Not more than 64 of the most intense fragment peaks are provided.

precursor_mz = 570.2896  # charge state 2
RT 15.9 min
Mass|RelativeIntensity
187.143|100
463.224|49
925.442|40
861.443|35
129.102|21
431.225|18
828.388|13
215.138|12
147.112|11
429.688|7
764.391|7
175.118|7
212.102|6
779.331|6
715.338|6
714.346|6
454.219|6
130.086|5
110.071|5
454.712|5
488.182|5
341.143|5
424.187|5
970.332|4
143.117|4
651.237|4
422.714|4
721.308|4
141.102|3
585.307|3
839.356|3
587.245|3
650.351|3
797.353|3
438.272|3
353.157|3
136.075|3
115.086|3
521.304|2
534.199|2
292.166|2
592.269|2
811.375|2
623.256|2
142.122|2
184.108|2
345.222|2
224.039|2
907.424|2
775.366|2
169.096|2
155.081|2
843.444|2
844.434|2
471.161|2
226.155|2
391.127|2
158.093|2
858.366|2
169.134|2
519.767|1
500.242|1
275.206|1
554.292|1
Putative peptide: TLPNEM(+15.99)YKK
Conf.: secure, 99%
Modifications: oxidation on M6; Calculated monoisotopic mass: 1138.5692 Da; Mass error: -4.0 ppm; Explained intensity: 79%; Measured neutral mass: 1138.565 Da
Peak annotations: 187.14: a2, 463.22: y7(2+), 925.44: y7, 861.44: y7-64, 129.10: y1-18, 431.23: y7-64(2+), 828.39: y6, 215.14: b2, 147.11: y1, 764.39: y6-64, 212.10: internal PN, 779.33: internal PNEM(+15.99)YK, 714.35: y5, 454.22: y7-18(2+), 130.09: y1-17, 454.71: y7-17(2+), 488.18: internal PNEM(+15.99), 341.14: internal PNE, 651.24: internal PNEM(+15.99)Y, 585.31: y4, 650.35: y5-64, 438.27: y3, 136.08: immonium Y, 521.30: y4-64, 292.17: internal YK, 184.11: internal PN-28, 907.42: y7-18, 391.13: internal NEM(+15.99), 519.77: y8(2+), 275.21: y2

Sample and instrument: Digestion protease: trypsin. Mass spectrometer Orbitrap Exploris 480, fragmentation HCD.